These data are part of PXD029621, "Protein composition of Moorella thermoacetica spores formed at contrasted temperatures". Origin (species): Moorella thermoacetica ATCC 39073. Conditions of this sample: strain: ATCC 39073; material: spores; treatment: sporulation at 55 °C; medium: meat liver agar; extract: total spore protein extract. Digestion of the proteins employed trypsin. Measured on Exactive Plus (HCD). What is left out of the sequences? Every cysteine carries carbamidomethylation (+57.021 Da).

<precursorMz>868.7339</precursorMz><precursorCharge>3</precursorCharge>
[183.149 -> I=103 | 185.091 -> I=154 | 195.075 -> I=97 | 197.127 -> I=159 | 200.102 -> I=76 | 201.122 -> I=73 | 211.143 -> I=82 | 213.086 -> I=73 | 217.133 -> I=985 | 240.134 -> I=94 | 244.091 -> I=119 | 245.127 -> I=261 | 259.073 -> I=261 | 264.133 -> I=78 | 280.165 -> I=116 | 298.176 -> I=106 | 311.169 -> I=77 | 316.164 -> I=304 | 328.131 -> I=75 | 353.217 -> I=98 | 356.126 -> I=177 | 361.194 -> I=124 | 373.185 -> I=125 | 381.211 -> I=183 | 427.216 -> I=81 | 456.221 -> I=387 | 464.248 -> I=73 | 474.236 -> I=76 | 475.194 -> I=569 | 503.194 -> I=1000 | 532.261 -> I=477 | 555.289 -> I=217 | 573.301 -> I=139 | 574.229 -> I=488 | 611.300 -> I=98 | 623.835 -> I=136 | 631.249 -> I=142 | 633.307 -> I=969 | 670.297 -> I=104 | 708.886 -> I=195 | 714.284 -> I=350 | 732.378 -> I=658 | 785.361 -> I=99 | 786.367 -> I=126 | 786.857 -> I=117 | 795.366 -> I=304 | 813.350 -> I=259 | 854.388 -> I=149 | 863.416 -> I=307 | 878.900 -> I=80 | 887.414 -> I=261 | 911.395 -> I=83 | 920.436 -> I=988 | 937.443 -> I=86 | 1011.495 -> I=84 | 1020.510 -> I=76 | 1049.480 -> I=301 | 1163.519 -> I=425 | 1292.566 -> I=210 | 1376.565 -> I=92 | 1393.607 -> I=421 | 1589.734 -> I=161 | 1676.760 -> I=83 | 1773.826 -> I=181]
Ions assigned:
m/z 361.194: y2+
m/z 532.261: y4+
m/z 633.307: y5+
m/z 732.378: y6+
m/z 863.416: y7+
m/z 920.436: y8+
m/z 1049.480: y9+
m/z 1163.519: y10+
m/z 1292.566: y11+
m/z 1393.607: y12+
m/z 1589.734: y14+
m/z 795.366: y14++
m/z 1676.760: y15+
m/z 1773.826: y16+
m/z 887.414: y16++
m/z 259.073: b2+
m/z 356.126: b3+
m/z 503.194: b4+
m/z 574.229: b5+
m/z 631.249: b6+
m/z 786.367: y14-H2O++
m/z 786.857: y14-NH3++
m/z 878.900: y16-NH3++
m/z 195.075: b2-CH4SO+
m/z 714.284: b7-H2O+
m/z 813.350: b8-H2O+
m/z 911.395: b9-NH3+
m/z 328.131: a3+
m/z 185.091: internal PS
m/z 197.127: internal VP
m/z 201.122: internal TV
m/z 217.133: internal PF-CO
m/z 244.091: internal EN
m/z 245.127: internal PF
m/z 280.165: internal TVP-H2O
m/z 298.176: internal TVP
m/z 316.164: internal PFA
m/z 373.185: internal PFAG
m/z 381.211: internal VPSP
m/z 427.216: internal PVTE
m/z 573.301: internal PFAGTV
m/z 611.300: internal PSPVTE
m/z 670.297: internal PVTENE
Best hit: (pyro)-QM(ox)PFAGTVPSPVTENEGMVTGNWR, almost certain
PTMs: cyclisation to pyroglutamate on the N-terminus and oxidation on M2; Cleavages seen: 18 of 23; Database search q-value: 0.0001; Observed mass: 2603.180 Da; Order taken from the database: Q1-M2, T7-V8, P11-V12, G21-N22, W23-R24